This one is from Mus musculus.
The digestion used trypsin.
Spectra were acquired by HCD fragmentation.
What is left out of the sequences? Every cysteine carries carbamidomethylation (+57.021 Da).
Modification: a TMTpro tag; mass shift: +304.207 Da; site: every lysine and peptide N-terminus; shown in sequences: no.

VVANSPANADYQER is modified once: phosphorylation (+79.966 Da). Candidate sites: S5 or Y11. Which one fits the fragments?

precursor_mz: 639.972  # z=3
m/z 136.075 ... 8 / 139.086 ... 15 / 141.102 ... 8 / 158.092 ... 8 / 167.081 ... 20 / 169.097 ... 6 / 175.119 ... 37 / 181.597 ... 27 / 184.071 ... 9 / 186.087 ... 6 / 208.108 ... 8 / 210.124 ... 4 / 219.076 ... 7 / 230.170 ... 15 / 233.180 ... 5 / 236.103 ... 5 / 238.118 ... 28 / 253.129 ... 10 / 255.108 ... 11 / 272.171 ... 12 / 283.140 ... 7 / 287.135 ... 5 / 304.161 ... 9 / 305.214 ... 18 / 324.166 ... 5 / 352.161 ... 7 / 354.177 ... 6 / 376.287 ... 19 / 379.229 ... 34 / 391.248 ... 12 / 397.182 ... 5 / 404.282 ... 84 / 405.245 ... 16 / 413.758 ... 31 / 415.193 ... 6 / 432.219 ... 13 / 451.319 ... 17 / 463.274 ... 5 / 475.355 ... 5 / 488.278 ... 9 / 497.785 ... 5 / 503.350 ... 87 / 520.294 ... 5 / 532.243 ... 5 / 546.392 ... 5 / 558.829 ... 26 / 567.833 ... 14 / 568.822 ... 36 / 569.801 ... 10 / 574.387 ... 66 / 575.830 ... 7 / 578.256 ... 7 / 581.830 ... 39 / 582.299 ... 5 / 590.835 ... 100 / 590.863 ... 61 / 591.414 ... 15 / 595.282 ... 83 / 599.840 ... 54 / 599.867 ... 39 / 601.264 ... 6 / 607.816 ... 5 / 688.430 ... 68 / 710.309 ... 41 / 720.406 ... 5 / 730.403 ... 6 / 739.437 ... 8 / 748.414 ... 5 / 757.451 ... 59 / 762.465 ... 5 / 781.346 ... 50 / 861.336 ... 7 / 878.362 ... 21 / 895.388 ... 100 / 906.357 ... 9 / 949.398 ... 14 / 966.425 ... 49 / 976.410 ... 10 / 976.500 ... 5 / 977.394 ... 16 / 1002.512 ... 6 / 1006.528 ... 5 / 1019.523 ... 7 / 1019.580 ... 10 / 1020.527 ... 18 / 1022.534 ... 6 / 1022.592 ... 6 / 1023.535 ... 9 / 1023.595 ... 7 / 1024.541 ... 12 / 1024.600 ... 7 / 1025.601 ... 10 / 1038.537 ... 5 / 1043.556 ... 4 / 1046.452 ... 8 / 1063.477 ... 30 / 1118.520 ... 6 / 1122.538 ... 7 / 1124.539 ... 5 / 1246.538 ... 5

The modified residue is S5: VVANS(ph)PANADYQER. There is a fit between y4+ at 595.282, y6+ at 781.346 and y7+ at 895.388 and S5, and none between y4+ at 595.282, y6+ at 781.346 and y7+ at 895.388 and Y11.

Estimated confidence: 0.99
Ion assignments: y7+ = 895.388, b2+ = 503.350, b1+ = 404.282, y4+ = 595.282, b4+ = 688.430, b3+ = 574.387, b5-H3PO4+ = 757.451, y6+ = 781.346, y8+ = 966.425, y5+ = 710.309, y1+ = 175.119, y9+ = 1063.477, y7-NH3+ = 878.362, a1+ = 376.287, intact tag = 305.214, y8-NH3+ = 949.398, y3+ = 432.219, y2+ = 304.161, y1-NH3+ = 158.092, imm. Y = 136.075, internal PA-CO = 141.102, y9-NH3+ = 1046.452, internal PAN = 283.140, y4-NH3+ = 578.256, internal PA = 169.097, internal PANA = 354.177, y3-NH3+ = 415.193, internal AN = 186.087, y2-NH3+ = 287.135, y11-H3PO4+ = 1246.538, a2+ = 475.355, y9++ = 532.243, a3+ = 546.392